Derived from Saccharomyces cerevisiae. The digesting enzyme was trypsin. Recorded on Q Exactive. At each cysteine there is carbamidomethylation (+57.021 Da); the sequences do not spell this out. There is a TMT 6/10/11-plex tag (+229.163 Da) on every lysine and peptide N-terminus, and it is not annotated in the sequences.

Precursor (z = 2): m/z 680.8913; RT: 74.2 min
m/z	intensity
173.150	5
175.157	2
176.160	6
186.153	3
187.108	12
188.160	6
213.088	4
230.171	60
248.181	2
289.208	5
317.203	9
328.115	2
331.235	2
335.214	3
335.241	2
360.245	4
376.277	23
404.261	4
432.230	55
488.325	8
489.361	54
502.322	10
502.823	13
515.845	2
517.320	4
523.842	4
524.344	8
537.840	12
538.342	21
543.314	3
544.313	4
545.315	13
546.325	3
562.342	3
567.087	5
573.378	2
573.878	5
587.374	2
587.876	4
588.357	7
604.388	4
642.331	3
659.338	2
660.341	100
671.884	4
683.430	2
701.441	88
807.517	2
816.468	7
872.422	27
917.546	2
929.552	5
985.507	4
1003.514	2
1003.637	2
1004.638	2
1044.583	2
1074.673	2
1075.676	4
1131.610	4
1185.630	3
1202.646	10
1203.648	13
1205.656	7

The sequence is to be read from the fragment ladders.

The precursor appears at m/z 680.8913 with charge 2+; its neutral mass is 1359.768 Da.

For the y series, read from the C-terminus and start from water plus a proton (19.018):
y1 376.277: +357.259 = K(+229.16)
y2 489.361: +113.084 = L/I
y3 604.388: +115.027 = D
y4 701.441: +97.053 = P
y5 816.468: +115.027 = D
y6 929.552: +113.084 = L/I
y7 1044.583: +115.031 = D
MH+ exceeds the last y ion by 316.19, corresponding to S with the terminal +229.16

In the b series, reading runs from the N-terminus and begins at a proton (1.007):
b1 317.203: +316.196 = S with the terminal +229.16
b2 432.230: +115.027 = D
b3 545.315: +113.085 = L/I
b4 660.341: +115.026 = D
b6 872.422: +212.081 = maybe D + P; order not shown
b7 985.507: +113.085 = L/I
Last b -> MH+ - H2O (whole peptide): 357.26 = K(+229.16)

SDIDPDLK, calculated mass 1359.765 Da, is the peptide that was matched. The mass differences alone cannot distinguish L from I.

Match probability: 99%
What each peak is:
213.088 → int(DP)
230.171 → cleaved tag
289.208 → a1
317.203 → b1
328.115 → int(DPD)
376.277 → y1
432.230 → b2
489.361 → y2
517.320 → a3
545.315 → b3
604.388 → y3
642.331 → b4-H2O
660.341 → b4
671.884 → precursor-H2O^2
683.430 → y4-H2O
701.441 → y4
816.468 → y5
872.422 → b6
929.552 → y6
985.507 → b7
1044.583 → y7